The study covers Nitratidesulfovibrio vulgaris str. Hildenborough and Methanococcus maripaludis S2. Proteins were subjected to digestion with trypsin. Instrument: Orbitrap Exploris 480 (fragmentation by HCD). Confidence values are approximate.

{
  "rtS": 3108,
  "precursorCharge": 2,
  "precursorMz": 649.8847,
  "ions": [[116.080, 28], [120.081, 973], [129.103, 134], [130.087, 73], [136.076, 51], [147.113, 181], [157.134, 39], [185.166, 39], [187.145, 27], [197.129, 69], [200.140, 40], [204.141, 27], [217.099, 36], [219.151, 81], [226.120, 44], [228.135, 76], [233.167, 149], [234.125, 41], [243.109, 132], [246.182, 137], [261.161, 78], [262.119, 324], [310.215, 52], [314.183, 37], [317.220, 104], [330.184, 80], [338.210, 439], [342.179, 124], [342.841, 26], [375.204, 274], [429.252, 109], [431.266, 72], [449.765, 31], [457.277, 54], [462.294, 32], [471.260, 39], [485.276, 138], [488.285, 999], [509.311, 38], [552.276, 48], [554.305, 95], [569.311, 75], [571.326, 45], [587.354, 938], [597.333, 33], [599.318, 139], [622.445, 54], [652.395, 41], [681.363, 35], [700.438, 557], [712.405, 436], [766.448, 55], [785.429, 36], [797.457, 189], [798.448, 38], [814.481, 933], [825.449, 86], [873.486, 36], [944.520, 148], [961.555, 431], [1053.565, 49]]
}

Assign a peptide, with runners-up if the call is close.
(-17.03)-QILFNLVGNAVK (firm, 99%)

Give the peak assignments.
120.081 is immonium F, 129.103 is y(1)-H2O, 130.087 is y(1)-NH3, 147.113 is y(1), 197.129 is a(2), 200.140 is NL-CO internal, 228.135 is NL internal, 233.167 is LF-CO internal, 234.125 is FN-CO internal, 243.109 is GNA internal, 246.182 is y(2), 261.161 is LF internal, 262.119 is FN internal, 310.215 is a(3), 317.220 is y(3), 338.210 is b(3), 342.179 is VGNA internal, 375.204 is LFN internal, 431.266 is y(4), 471.260 is y(5)-NH3, 485.276 is b(4), 488.285 is y(5), 571.326 is a(5), 587.354 is y(6), 599.318 is b(5), 700.438 is y(7), 712.405 is b(6), 797.457 is y(8)-NH3, 814.481 is y(8), 944.520 is y(9)-NH3, 961.555 is y(9), 1053.565 is b(10)

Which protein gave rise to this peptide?
Sensory/regulatory protein RpfC (DVU_3045, Q726R1, Nitratidesulfovibrio vulgaris), residues 689 to 700.

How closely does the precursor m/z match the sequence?
By calculation the m/z is 649.8770, which means an error of +11.9 ppm.

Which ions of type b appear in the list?
b3, b4, b5, b6 and b10.

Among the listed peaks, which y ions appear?
y1, y2, y3, y4, y5, y6, y7, y8 and y9.